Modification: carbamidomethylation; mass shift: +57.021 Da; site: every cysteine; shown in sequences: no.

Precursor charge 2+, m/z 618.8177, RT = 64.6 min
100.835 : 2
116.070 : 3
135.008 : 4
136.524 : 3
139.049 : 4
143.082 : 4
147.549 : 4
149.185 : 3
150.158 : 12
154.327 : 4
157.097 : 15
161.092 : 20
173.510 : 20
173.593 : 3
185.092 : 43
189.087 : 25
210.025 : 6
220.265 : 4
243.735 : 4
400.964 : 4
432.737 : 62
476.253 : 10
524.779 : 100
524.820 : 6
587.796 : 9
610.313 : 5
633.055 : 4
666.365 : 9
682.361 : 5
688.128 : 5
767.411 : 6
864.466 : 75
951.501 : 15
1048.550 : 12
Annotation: 666.365 is y5, 767.411 is y6, 864.466 is y7, 432.737 is y7++, 951.501 is y8, 476.253 is y8++, 1048.550 is y9, 524.779 is y9++, 189.087 is b2, 161.092 is a2, 157.097 is SP-CO internal, 185.092 is SP internal
Interpretation: TSPSPTVCFLK 0.99
Modifications: only the fixed ones
Calculated mass: 1235.6220 Da
Mass error: -0.9 ppm
Explained intensity: 77%
Backbone bonds with an ion: 5 of 10
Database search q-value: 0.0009
Protein: Vitamin D-binding protein (GC, F6T0P6)
Location: 205-215
Taxon: Equus caballus
Peptide ends: one end was not made by the enzyme

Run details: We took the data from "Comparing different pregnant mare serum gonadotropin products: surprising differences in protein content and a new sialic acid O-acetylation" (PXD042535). Organism(s): Equus caballus. Digestion protease: trypsin. Run on Q Exactive.